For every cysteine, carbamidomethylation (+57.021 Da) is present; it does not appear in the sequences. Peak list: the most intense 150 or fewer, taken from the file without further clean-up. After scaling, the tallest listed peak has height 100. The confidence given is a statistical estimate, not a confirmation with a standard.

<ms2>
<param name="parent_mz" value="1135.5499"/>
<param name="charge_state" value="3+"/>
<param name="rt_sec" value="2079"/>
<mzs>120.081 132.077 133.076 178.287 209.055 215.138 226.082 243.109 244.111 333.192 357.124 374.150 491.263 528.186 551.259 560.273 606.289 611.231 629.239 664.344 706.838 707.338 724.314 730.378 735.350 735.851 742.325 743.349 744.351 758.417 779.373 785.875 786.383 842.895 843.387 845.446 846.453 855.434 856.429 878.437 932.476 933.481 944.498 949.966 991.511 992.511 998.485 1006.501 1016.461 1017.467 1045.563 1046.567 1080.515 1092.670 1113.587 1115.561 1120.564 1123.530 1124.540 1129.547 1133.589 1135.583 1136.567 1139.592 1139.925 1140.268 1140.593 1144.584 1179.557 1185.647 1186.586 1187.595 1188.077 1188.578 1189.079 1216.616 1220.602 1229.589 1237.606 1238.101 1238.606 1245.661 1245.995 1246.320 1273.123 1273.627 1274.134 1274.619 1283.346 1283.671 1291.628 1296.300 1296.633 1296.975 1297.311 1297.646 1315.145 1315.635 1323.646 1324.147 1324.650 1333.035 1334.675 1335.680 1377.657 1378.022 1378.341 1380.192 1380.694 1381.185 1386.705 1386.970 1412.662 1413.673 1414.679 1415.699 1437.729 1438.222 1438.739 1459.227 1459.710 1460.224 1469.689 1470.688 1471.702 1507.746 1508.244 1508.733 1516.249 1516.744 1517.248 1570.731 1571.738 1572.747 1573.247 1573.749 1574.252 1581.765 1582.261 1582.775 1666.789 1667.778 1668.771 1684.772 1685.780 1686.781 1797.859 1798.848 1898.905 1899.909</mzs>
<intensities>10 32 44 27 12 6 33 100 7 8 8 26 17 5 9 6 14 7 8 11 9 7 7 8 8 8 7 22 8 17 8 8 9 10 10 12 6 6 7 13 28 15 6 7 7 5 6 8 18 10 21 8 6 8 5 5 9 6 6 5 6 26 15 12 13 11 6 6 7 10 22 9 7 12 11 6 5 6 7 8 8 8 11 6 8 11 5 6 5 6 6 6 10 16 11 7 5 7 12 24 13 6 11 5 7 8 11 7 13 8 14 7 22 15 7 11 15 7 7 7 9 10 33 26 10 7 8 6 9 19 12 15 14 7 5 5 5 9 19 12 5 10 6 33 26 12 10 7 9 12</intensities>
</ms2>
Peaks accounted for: 333.192 y2 +WK, 491.263 y4 +GT, 606.289 y5 +D, 743.349 y6 +H, 856.429 y7 +I, 1016.461 y8 +C, 1129.547 y9 +L, 1412.662 y12 +PEG, 706.838 y12(2+), 1469.689 y13 +G, 735.350 y13(2+), 1570.731 y14 +T, 785.875 y14(2+), 1684.772 y15 +N, 842.895 y15(2+), 1797.859 y16 +I, 1898.905 y17 +T, 949.966 y17(2+), 1006.501 y18(2+) +L, 1188.077 y21(2+) +ESF, 1237.606 y22(2+) +V, 1273.123 y23(2+) +A, 1323.646 y24(2+) +T, 1380.192 y25(2+) +L, 1459.227 y27(2+) +GT, 1516.249 y28(2+) +N, 1581.765 y29(2+) +M, 243.109 b2 +NQ, 374.150 b3 +M, 1179.557 y21-NH3(2+), 1315.145 y24-NH3(2+), 1507.746 y28-NH3(2+), 226.082 b2-NH3, 357.124 b3-NH3, 528.186 b5-NH3, 629.239 b6-NH3, 742.325 b7-NH3, 215.138 int. TL, 120.081 imm. F, 244.111 b2 iso1, 707.338 y12(2+) iso1, 735.851 y13(2+) iso1, 744.351 y6 iso1, 786.383 y14(2+) iso1, 1017.467 y8 iso1, 1188.578 y21(2+) iso1, 1189.079 y21(2+) iso2, 1238.101 y22(2+) iso1, 1238.606 y22(2+) iso2, 1273.627 y23(2+) iso1, 1274.134 y23(2+) iso2, 1324.147 y24(2+) iso1, 1324.650 y24(2+) iso2, 1380.694 y25(2+) iso1, 1381.185 y25(2+) iso2, 1413.673 y12 iso1, 1414.679 y12 iso2, 1470.688 y13 iso1, 1471.702 y13 iso2, 1508.244 y28-NH3(2+) iso1, 1516.744 y28(2+) iso1, 1517.248 y28(2+) iso2, 1571.738 y14 iso1, 1572.747 y14 iso2, 1573.749 y14 iso3, 1582.261 y29(2+) iso1, 1582.775 y29(2+) iso2, 1685.780 y15 iso1, 1686.781 y15 iso2, 1798.848 y16 iso1, 1899.909 y17 iso1
Putative peptide: NQMNGTLTAVESFLTINTGPEGLCIHDGTWK [secure]
Modifications: only the fixed ones
Molecular formula: C147H230N40O49S2
Monoisotopic mass: 3403.6177 Da
Explained intensity: 54%
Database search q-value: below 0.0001
Protein's organism: Mus musculus

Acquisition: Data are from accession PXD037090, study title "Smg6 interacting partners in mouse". The biological source of the sample is Mus musculus. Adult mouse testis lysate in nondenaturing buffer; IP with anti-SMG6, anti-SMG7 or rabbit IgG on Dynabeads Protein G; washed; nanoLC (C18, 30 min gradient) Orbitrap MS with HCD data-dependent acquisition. The protein sample was treated with trypsin for digestion. The instrument in this experiment was LTQ Orbitrap Elite; ions were fragmented by HCD.